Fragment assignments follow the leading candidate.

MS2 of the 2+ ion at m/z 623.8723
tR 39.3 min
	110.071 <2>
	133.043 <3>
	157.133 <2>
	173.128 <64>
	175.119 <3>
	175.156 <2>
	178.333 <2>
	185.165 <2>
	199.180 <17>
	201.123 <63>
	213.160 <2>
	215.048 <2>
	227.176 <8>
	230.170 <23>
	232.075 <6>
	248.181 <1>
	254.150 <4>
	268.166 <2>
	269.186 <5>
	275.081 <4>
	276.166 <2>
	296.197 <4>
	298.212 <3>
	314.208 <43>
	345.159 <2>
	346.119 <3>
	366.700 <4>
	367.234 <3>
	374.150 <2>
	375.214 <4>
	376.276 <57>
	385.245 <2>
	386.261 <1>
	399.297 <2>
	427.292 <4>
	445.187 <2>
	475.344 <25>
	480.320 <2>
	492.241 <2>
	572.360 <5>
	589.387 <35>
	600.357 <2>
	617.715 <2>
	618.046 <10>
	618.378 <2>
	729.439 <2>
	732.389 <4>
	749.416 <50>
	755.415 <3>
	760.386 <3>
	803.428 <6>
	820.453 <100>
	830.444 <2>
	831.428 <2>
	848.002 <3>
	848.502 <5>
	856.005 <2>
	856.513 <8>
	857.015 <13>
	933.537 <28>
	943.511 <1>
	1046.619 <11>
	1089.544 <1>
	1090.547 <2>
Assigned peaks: {"820.453": "y5", "173.128": "a2", "201.123": "b2", "376.276": "y1", "749.416": "y4", "314.208": "b3", "589.387": "y3", "933.537": "y6", "475.344": "y2", "230.170": "intact tag", "199.180": "LI-CO internal", "1046.619": "y7", "227.176": "LI internal", "232.075": "AC(+57.02) internal", "803.428": "y5-NH3", "572.360": "y3-NH3", "732.389": "y4-NH3", "427.292": "b4", "375.214": "y4++", "296.197": "b3-H2O", "275.081": "C(+57.02)N internal", "366.700": "y4-NH3++", "346.119": "AC(+57.02)N internal", "133.043": "C(cam) immonium", "298.212": "LIA internal", "374.150": "C(+57.02)NV internal", "445.187": "AC(+57.02)NV internal", "213.160": "VL internal", "345.159": "IAC(+57.02) internal", "185.165": "VL-CO internal", "480.320": "b5-H2O", "399.297": "a4"}
Leading candidate: TVLIAC(+57.02)NVK(+229.16) [99%]
Chemical formula: C52[13C]4H100N13[15N]O15S; Explained intensity: 85%; Measured neutral mass: 1245.730 Da

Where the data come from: Sample source (organism): Homo sapiens. Proteins were digested with trypsin. The fragmentation method was HCD, and the measurements were made on Orbitrap Fusion Lumos.